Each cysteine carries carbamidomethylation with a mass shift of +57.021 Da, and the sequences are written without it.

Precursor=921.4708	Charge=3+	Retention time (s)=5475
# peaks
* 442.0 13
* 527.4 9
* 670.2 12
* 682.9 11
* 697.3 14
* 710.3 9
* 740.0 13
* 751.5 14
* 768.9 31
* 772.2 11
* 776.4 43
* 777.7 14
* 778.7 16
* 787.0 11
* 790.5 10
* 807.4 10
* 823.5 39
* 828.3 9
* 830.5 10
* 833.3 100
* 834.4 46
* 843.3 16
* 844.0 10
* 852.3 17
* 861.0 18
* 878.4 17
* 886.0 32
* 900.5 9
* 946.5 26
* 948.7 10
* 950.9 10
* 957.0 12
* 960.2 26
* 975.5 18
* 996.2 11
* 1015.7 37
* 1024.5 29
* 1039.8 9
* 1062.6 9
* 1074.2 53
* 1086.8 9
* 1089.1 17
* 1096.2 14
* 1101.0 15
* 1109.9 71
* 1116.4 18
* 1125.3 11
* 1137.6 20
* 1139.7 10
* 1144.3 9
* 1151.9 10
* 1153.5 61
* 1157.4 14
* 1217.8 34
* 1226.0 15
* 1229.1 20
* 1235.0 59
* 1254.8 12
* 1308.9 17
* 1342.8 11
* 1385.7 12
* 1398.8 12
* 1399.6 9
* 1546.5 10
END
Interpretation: MYYSAVEPTKDIFTGLIGPMKICK
Chance of being right: 99%
Modifications: only the fixed ones
Chemical formula: C126H200N28O35S3
Monoisotopic mass: 2761.3893 Da
Error: +0.5 ppm
Explained intensity: 58%
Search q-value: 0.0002
Measured neutral mass: 2761.391 Da
Order not shown by the fragments: M1-Y2, Y3-S4, V6-E7, P8-T9, K10-I12, P19-I22
Peak labels: 833.3 (y7), 1109.9 (y20++), 1153.5 (y21++ or b10-NH3), 1235.0 (y22++), 1074.2 (y19++), 834.4 (y7 M+1), 776.4 (y6), 823.5 (y22+++ or b14++), 1015.7 (y18-H2O++), 1217.8 (y11), 1024.5 (b9-H2O or y18++), 960.2 (y17++), 946.5 (y8), 1229.1 (b22++), 861.0 (y15++), 1116.4 (y10), 852.3 (b15++), 1308.9 (b23++), 697.3 (b6-H2O), 1398.8 (b12), 682.9 (y12++), 1144.3 (y21-H2O++)

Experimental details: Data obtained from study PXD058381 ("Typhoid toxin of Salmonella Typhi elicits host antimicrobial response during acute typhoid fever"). Source organism: Homo sapiens. Conditions of this sample: material: blood plasma, immunodepleted of 14 abundant proteins. The protease here was trypsin. The measurements used LTQ Orbitrap Elite as the mass spectrometer and CID for fragmentation. Fragment tolerance: 0.5 m/z.